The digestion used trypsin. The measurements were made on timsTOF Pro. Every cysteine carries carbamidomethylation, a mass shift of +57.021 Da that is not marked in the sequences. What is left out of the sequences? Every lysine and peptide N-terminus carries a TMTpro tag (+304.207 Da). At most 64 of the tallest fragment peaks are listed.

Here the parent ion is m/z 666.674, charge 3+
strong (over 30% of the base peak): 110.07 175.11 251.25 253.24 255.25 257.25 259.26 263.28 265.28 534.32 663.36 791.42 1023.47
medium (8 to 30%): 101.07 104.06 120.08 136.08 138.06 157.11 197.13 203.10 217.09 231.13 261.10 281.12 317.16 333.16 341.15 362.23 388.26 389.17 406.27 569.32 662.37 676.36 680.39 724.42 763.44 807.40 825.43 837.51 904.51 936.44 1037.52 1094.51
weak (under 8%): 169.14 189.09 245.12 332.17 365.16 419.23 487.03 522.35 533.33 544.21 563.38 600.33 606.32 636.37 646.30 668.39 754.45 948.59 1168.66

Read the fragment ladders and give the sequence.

The precursor has m/z 666.674 and charge 3+, which gives a neutral mass of 1997.000 Da.

y ions read from the C-terminal end; the starting point is water plus a proton (19.018):
y? 676.36: +657.34 = an unread stretch
y? 807.40: +131.04 = M
y? 936.44: +129.04 = E
y? 1023.47: +87.03 = S
y? 1094.51: +71.04 = A
Subtract the last y ion from the whole peptide (MH+): 903.50 = an unread stretch

b ladder as read from the N-terminus, with a proton (1.007) as the base:
b1 406.27: +405.26 = T with the terminal +304.21
b2 534.32: +128.05 = Q
b3 663.36: +129.04 = E
b4 791.42: +128.06 = Q
b5 904.51: +113.09 = L/I

Partial sequence: TQEQLASEM[657.34]. L stands for leucine or isoleucine, which have the same mass.

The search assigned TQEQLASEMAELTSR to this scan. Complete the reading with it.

AELTSR accounts for the 657.34 gap (calc. 657.345).
Calculated mass 1997.006 Da; observed 1997.000 Da.

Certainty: 0.99
Labelled peaks:
791.42 → b4
663.36 → b3
534.32 → b2
1023.47 → y9
676.36 → y6
807.40 → y7
406.27 → b1
1094.51 → y10
936.44 → y8
904.51 → b5
101.07 → Q immonium